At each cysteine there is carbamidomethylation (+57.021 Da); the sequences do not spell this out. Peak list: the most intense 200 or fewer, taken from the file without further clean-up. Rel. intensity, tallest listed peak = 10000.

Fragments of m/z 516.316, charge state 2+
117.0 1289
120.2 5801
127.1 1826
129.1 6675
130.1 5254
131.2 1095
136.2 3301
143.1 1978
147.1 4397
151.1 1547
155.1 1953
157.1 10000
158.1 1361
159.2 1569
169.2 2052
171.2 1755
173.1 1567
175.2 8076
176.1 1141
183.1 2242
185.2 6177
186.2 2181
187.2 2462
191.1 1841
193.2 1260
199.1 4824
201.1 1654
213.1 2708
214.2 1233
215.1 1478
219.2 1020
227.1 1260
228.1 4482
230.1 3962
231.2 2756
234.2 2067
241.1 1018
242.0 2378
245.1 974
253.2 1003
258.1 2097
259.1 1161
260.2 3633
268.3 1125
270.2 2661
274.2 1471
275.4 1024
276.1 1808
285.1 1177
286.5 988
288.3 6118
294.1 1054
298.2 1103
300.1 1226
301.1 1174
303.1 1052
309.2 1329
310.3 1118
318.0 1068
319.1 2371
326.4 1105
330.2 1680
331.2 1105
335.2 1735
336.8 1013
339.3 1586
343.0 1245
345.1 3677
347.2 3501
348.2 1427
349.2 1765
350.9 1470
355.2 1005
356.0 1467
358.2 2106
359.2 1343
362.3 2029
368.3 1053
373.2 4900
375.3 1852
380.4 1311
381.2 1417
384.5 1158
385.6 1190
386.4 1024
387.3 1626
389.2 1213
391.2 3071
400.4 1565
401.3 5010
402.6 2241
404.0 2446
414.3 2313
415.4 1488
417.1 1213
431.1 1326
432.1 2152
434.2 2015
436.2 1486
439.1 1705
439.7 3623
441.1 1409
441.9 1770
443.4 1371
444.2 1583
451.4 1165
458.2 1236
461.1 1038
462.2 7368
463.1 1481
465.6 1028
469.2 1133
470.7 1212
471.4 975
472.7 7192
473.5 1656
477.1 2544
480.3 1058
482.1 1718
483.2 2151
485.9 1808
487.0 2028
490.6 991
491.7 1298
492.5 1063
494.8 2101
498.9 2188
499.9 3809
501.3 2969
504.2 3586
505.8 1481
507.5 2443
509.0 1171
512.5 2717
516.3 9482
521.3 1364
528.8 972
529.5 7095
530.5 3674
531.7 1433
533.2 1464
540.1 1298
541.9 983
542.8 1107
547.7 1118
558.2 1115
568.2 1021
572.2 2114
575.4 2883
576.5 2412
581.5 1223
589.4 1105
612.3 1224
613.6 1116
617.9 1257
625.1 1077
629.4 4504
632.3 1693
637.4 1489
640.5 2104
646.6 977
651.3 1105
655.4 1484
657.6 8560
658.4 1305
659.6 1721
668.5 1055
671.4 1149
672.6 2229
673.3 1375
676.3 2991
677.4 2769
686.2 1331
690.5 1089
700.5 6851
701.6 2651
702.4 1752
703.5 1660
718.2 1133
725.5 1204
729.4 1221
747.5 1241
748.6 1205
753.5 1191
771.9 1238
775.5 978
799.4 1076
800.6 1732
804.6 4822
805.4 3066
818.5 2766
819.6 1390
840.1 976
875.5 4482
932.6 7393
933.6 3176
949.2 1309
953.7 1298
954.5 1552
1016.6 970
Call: VGAFQGVILK
Confidence in the match: 99%
Chemical formula: C49H82N12O12 | Backbone bonds with an ion: 8 of 9 | Protein: Glycine dehydrogenase (decarboxylating) (gcvP, A0AAX3WJE4) | Protein positions: 392-401 | Species: Methylorubrum extorquens
Assigned peaks:
- Imm-F, 120.2
- a2+, 129.1
- y1+, 147.1
- b2+, 157.1
- b3+, 228.1
- y2+, 260.2
- a4+, 347.2
- y3+, 373.2
- b4+, 375.3
- precursor-H2O++, 507.5
- y5+, 529.5
- y6+, 657.6
- y6+ isotope, 658.4
- y7+, 804.6
- y7+ isotope, 805.4
- y8+, 875.5
- y9+, 932.6
- y9+ isotope, 933.6

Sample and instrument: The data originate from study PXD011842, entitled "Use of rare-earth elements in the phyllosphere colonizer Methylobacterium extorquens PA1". Species: Methylorubrum extorquens PA1. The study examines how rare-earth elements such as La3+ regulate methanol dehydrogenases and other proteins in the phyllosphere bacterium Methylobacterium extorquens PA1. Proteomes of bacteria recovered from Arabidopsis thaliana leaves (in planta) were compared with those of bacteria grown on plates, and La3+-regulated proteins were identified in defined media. Sample details: strain: PA1; material: bacterial cells. The proteins were cleaved with trypsin. The peptide ions were fragmented by HCD; the mass spectrometer was Orbitrap Fusion. Fragments were measured at unit resolution, so match them within 0.5 m/z.